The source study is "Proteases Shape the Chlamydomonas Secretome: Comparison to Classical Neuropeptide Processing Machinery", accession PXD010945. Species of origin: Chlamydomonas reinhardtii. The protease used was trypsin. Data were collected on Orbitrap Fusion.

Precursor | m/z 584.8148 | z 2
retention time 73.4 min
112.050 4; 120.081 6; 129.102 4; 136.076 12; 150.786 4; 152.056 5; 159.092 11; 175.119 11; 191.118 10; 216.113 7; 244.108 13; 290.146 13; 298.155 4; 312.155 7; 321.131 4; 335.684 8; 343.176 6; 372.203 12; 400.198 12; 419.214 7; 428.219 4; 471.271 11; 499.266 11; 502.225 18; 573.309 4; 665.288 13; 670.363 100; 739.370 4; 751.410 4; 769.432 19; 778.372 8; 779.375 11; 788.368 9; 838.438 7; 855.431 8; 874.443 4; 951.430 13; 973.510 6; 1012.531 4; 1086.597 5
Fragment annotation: 175.119 y1, 573.309 y6, 670.363 y7, 335.684 y7 2+, 769.432 y8, 1012.531 y10, 400.198 b4, 499.266 b5, 129.102 a2, 372.203 a4, 471.271 a5, 216.113 internal GW-CO, 244.108 internal GW, 343.176 internal VGW, 159.092 W immonium
Call: GVGWVPGGGLNR
Confidence in the match: 0.90
Elemental formula: C52H81N17O14
Calculated monoisotopic mass: 1167.6149 Da
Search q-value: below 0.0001
Protein match: isoleucine--tRNA ligase (CHLRE_16g689871v5, A0A2K3CW82)
Stretches of unproven order: G1-V2, G3-W4, G7-N11